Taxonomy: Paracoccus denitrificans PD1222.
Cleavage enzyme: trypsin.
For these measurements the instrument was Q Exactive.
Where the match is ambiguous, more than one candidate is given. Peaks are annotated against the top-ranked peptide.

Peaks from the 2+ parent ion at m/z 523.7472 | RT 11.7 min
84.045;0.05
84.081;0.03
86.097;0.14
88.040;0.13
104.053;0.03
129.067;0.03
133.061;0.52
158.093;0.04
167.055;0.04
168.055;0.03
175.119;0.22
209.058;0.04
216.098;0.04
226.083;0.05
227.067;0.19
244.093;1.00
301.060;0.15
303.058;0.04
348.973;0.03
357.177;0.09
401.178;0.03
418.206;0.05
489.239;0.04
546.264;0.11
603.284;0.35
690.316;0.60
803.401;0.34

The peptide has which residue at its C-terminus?
The residue is arginine (R).

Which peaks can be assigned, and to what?
175.119: y1
418.206: y4
489.239: y5
546.264: y6
603.284: y7
690.316: y8
803.401: y9
244.093: b2
357.177: b3
158.093: y1-NH3
401.178: y4-NH3
226.083: b2-H2O
227.067: b2-NH3
88.040: a1
216.098: a2
129.067: internal GA
84.045: Imm-Q-NH3
86.097: Imm-L/I

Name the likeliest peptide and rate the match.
{"DQLSGGAGADR": 0.99}

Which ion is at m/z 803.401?
The peak at m/z 803.401 is y9: the last 9 residues (LSGGAGADR), charge 1+.

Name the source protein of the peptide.
Hemolysin-type calcium-binding region (Pden_0560, A1AZH8), residues 966 to 976.

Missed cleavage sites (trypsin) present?
No, none.

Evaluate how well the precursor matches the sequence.
The m/z should be 523.7467 in theory, so the error is +1.0 ppm.